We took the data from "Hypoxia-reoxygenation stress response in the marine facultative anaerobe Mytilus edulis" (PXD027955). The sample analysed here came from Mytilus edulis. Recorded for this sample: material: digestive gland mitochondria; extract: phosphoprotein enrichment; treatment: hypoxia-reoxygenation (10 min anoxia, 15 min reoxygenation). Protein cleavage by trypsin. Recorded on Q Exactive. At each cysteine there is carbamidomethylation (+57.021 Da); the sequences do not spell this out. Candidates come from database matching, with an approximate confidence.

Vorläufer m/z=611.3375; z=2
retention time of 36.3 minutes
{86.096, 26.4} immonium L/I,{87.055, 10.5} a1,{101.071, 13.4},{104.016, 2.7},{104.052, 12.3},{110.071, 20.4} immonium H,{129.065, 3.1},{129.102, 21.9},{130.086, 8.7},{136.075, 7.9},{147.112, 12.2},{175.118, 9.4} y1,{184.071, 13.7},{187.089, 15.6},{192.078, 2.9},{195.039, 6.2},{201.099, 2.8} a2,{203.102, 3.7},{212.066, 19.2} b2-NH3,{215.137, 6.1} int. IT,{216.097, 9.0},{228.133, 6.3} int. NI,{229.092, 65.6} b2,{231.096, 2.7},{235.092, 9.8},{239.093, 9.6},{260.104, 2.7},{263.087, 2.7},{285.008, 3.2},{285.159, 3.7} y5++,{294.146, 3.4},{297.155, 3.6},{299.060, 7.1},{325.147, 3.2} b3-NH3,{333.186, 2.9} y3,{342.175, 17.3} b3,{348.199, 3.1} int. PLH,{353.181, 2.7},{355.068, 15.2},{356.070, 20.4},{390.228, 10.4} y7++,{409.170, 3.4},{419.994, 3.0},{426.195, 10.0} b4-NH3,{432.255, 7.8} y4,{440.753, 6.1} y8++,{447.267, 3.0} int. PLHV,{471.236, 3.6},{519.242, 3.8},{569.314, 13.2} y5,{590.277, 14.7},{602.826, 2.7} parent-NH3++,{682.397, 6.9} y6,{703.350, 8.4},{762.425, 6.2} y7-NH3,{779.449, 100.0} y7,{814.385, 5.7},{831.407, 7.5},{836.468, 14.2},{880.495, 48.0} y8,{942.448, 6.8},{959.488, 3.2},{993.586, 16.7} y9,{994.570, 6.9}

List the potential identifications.
NNITPLHVASR
Posterior probability: 0.99
Alternatives: none in contention

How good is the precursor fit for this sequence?
A theoretical m/z of 611.3386 puts the error at -1.7 ppm.

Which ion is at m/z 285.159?
Identity of m/z 285.159: y5++ - the last 5 residues (HVASR), charge 2+.

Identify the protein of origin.
ANK (MEDL_67026, A0A8S3VL63), residues 261 to 271.

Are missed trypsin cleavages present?
No.